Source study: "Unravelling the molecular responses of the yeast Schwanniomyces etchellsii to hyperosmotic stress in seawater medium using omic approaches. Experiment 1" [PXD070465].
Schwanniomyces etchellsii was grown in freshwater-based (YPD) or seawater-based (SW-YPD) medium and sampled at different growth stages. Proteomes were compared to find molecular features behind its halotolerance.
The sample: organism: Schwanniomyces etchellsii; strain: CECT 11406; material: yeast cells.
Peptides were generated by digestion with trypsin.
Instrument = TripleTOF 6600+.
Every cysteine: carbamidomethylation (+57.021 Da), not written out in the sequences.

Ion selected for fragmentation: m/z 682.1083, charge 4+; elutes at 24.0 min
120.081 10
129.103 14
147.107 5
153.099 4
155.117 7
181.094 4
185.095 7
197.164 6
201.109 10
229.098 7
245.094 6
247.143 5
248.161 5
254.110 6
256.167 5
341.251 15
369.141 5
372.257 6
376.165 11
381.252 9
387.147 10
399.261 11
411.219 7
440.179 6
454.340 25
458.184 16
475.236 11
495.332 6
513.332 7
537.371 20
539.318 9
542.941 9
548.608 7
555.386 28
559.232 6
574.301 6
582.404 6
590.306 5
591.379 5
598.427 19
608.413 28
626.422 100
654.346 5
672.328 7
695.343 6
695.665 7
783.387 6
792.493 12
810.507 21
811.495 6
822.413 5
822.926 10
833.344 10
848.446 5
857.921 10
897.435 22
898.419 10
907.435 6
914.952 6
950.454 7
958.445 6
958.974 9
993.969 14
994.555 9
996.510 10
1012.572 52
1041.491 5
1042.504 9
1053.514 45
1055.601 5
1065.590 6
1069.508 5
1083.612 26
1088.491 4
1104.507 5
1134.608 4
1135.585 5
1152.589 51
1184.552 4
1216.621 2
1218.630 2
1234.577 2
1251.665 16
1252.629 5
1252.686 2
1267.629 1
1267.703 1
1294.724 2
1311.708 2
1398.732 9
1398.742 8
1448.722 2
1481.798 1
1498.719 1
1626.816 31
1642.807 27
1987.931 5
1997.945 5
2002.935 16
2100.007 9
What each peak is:
- 248.161: y2 +TK
- 411.219: y3 +Y
- 539.318: y4 +K
- 654.346: y5 +D
- 783.387: y6 +E
- 897.435: y7 +N
- 996.510: y8 +V
- 1053.514: y9 +G
- 1152.589: y10 +V
- 1251.665: y11 +V
- 1398.732: y12 +F
- 1642.807: y14 +PM(ox)
- 914.952: y16++ +DA
- 958.445: y17++ +S
- 2002.935: y18 +S
- 2100.007: y19 +P
- 341.251: b3 +KVI
- 454.340: b4 +I
- 555.386: b5 +T
- 626.422: b6 +A
- 810.507: b8 +PS
- 1012.572: b10 +SD
- 1083.612: b11 +A
- 129.103: y1-H2O
- 1135.585: y10-NH3
- 1041.491: y19-H2O++
- 1184.552: y22-NH3++
- 537.371: b5-H2O
- 608.413: b6-H2O
- 792.493: b8-H2O
- 994.555: b10-H2O
- 1065.590: b11-H2O
- 598.427: a6
- 245.094: internal PM(ox)
- 247.143: internal FV
- 256.167: internal VVG
- 399.261: internal IITA
- 458.184: internal VNED
- 120.081: imm F
Sequence: KVIITAPSSDAPM(ox)FVVGVNEDKYTK - 99%
Elemental formula: C122H197N29O39S | Precursor error: -0.1 ppm | Explained intensity: 64% | Residues the ladder does not order: K1-I3, P12-M13, T24-K25